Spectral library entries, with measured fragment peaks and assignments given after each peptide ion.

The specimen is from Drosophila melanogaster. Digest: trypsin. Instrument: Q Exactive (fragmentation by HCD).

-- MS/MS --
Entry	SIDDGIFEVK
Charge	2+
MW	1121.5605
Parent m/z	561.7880
|m/z|Relative|Annotation|
|:-:|:-:|:-:|
|101.071|1||
|102.055|2|imm. E|
|105.066|1||
|110.072|10||
|120.081|18|imm. F|
|126.055|1||
|128.107|5||
|129.102|9|y1-H2O|
|130.086|6|y1-NH3|
|133.086|1||
|136.076|9||
|143.118|3|internal GI-CO|
|147.113|10|y1|
|157.133|4||
|159.092|2||
|171.076|1||
|171.113|2|internal GI|
|173.128|100|a2|
|175.119|2||
|183.149|2||
|185.129|1||
|185.165|2||
|189.087|4||
|191.118|9||
|197.128|1||
|199.181|3||
|201.123|16|b2|
|215.138|1||
|217.081|3||
|219.113|7||
|229.117|2|internal ID|
|231.061|2|internal DD|
|235.144|2||
|237.122|3||
|244.165|2||
|246.181|9|y2|
|249.123|1|internal FE-CO|
|251.151|1||
|258.145|2||
|277.118|7|internal FE|
|286.139|3|internal DGI|
|288.082|7|internal DDG|
|303.202|1||
|316.150|2|b3|
|318.181|3|internal GIF|
|355.160|2||
|357.213|4|y3-H2O|
|373.171|5||
|375.224|3|y3|
|376.186|2|internal FEV|
|383.156|2||
|401.167|6|internal IDDG|
|447.226|2|internal GIFE|
|473.307|3||
|522.292|9|y4|
|548.233|2||
|586.392|1||
|591.301|1||
|649.281|2||
|677.272|4||
|692.397|6|y6|
|807.422|5|y7|
|904.438|1|y8-H2O|
|922.450|19|y8|
Chance of being right: 99%

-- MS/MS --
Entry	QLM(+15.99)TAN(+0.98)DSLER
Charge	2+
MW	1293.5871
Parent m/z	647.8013
|m/z|Relative|Annotation|
|:-:|:-:|:-:|
|101.071|34|a1|
|102.055|16|imm. E|
|104.053|13|imm. M|
|110.072|23||
|115.087|13||
|120.081|16||
|129.066|12||
|129.102|100||
|130.086|18||
|136.076|35||
|143.082|15||
|147.113|29||
|157.097|13||
|157.134|11||
|167.081|19||
|169.133|10||
|173.129|13||
|175.119|48|y1|
|185.092|15||
|185.129|19||
|187.144|16||
|196.144|21||
|197.129|26||
|201.124|13||
|214.155|20|a2|
|215.139|24||
|216.134|19||
|223.108|81||
|224.139|17|b2-H2O|
|226.118|14||
|234.145|31||
|238.118|13||
|242.150|11|b2|
|249.092|18||
|251.102|16||
|267.110|10||
|345.177|13||
|370.171|18||
|372.158|23|b3-NH3|
|455.196|12||
|504.279|31|y4|
|531.279|13||
|590.288|12||
|598.284|12||
|606.797|23||
|619.306|28|y5|
|638.793|15|precursor-H2O++|
|639.306|11||
|662.283|11||
|680.299|42||
|720.370|13||
|732.351|12||
|734.331|46|y6|
|796.352|18||
|805.370|26|y7|
|814.386|11||
|835.399|16||
|906.415|36|y8|
|916.428|11||
|964.439|30||
|980.432|12||
|989.453|25|y9-CH4SO|
|1049.466|10||
|1053.452|11|y9|
Chance of being right: 99%

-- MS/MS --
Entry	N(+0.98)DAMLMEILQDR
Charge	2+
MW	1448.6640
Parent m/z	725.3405
|m/z|Relative|Annotation|
|:-:|:-:|:-:|
|101.071|8|imm. Q|
|104.053|12|imm. M|
|110.072|10||
|120.081|18||
|129.102|17||
|130.065|7||
|136.076|17||
|147.113|7||
|158.045|6||
|159.091|27||
|175.090|7|internal AM-CO|
|175.119|39|y1|
|185.056|11||
|185.165|22||
|200.140|6||
|201.123|5||
|203.066|13|a2|
|203.085|13|internal AM|
|213.160|11||
|216.098|13||
|217.137|11|internal ML-CO|
|231.061|81|b2|
|242.150|6|internal LQ|
|245.132|9|internal ML|
|256.093|7||
|257.076|7||
|261.090|6|internal ME|
|263.139|5||
|274.103|11|a3|
|290.146|9|y2|
|302.098|100|b3|
|316.170|5|internal AML|
|329.183|6||
|330.182|6||
|335.175|7||
|339.130|9||
|340.112|5||
|344.145|6||
|357.140|14||
|370.164|9||
|374.174|10|internal LME|
|401.177|5|y3-NH3|
|405.143|8|a4|
|418.205|20|y3|
|433.139|24|b4|
|470.223|11||
|531.288|29|y4|
|546.223|11|b5|
|581.243|6||
|613.330|16||
|644.372|30|y5|
|755.411|5|y6-H2O|
|773.415|48|y6|
|795.373|9||
|819.416|6||
|904.455|92|y7|
|908.460|10||
|932.502|17||
|1017.539|61|y8|
|1021.542|5||
|1090.585|6||
|1118.588|9||
|1148.580|17|y9|
|1236.638|6||
Chance of being right: 98%